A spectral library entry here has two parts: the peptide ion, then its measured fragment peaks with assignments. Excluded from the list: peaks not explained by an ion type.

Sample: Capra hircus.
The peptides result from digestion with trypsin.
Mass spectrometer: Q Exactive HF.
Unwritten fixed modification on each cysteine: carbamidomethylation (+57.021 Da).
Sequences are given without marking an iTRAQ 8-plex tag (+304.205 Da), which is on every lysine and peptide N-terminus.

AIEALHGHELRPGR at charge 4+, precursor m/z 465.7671
pk 102.0552 0.209 E immonium; pk 110.0714 1.000 H immonium; pk 112.0871 0.075 R-NH3 immonium; pk 175.1191 0.120 y1; pk 299.6940 0.150 y5²⁺; pk 305.2095 0.280 cleaved tag
pk 312.1686 0.064 y3-NH3; pk 324.1280 0.051 internal-GHE; pk 329.1928 0.201 y3; pk 348.2523 0.046 a1; pk 353.5255 0.114 y9³⁺; pk 376.2458 0.770 b1
pk 424.2285 0.044 y7-NH3²⁺; pk 432.7450 0.091 y7²⁺; pk 461.2567 0.377 y8²⁺; pk 461.3300 0.059 a2; pk 489.3295 0.248 b2; pk 521.2739 0.081 y9-NH3²⁺
pk 529.7825 0.278 y9²⁺; pk 581.3506 0.073 y5-NH3; pk 586.3230 0.044 y10²⁺; pk 590.3810 0.075 a3; pk 618.3734 0.334 b3; pk 621.8416 0.040 y11²⁺
pk 661.4127 0.038 a4; pk 689.4109 0.129 b4; pk 710.3883 0.107 y6-NH3; pk 766.4385 0.059 b11²⁺; pk 847.4601 0.037 y7-NH3; pk 904.4803 0.073 y8-NH3
How sure: 99%

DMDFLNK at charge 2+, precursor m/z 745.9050
pk 104.0525 0.037 M immonium; pk 305.2074 0.197 cleaved tag; pk 392.2370 0.036 a1; pk 420.2347 0.887 b1; pk 451.3142 0.218 y1; pk 523.2843 0.055 a2
pk 551.2772 0.120 b2; pk 565.3565 0.120 y2; pk 648.2966 0.055 b3-H2O; pk 666.3032 1.000 b3; pk 678.4384 0.054 y3; pk 785.3741 0.192 a4
pk 813.3676 0.445 b4; pk 825.5067 0.081 y4; pk 926.4528 0.170 b5; pk 1040.5034 0.109 b6
How sure: 98%

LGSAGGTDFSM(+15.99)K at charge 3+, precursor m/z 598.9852
pk 186.0865 0.091 internal-AGG; pk 267.6792 0.237 y2-CH4SO²⁺; pk 299.6790 0.103 y2²⁺; pk 305.2084 0.376 cleaved tag; pk 311.1958 0.150 y3-CH4SO²⁺; pk 343.1961 0.131 y3²⁺
pk 390.2964 0.109 a1; pk 418.2926 0.865 b1; pk 451.3145 1.000 y1; pk 475.3144 0.333 b2; pk 534.3552 0.529 a3; pk 544.3378 0.459 b3-H2O
pk 562.3484 0.650 b3; pk 605.3878 0.158 a4; pk 615.3770 0.135 b4-H2O; pk 621.3815 0.483 y3-CH4SO; pk 633.3849 0.374 b4; pk 685.3834 0.308 y3
pk 690.4030 0.230 b5; pk 747.4321 0.324 b6; pk 768.4513 0.105 y4-CH4SO; pk 830.4704 0.087 b7-H2O; pk 945.4850 0.162 b8-H2O; pk 963.5005 0.685 b8
How sure: 99%

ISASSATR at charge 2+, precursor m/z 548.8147
pk 112.0870 0.152 R-NH3 immonium; pk 158.0926 0.208 y1-NH3; pk 175.1192 0.651 y1; pk 228.0982 0.088 internal-SAS-H2O; pk 246.1087 0.051 internal-SAS; pk 259.1407 0.286 y2-NH3
pk 276.1659 0.096 y2; pk 330.1784 0.099 y3-NH3; pk 347.1557 0.030 internal-SSAT; pk 347.2048 0.070 y3; pk 390.2969 0.111 a1; pk 417.2104 0.065 y4-NH3
pk 418.2929 0.365 b1; pk 434.2366 0.154 y4; pk 487.3152 0.076 b2-H2O; pk 504.2416 0.052 y5-NH3; pk 505.3255 0.090 b2; pk 521.2681 0.226 y5
pk 539.8076 0.046 precursor-H2O²⁺; pk 558.3510 0.037 b3-H2O; pk 576.3657 0.076 b3; pk 592.3052 0.249 y6; pk 645.3868 0.055 b4-H2O; pk 661.3265 0.105 y7-H2O
pk 662.3092 0.049 y7-NH3; pk 663.3977 0.067 b4; pk 679.3376 1.000 y7; pk 732.4139 0.118 b5-H2O; pk 750.4243 0.083 b5; pk 803.4543 0.040 b6-H2O
pk 821.4641 0.044 b6
How sure: 99%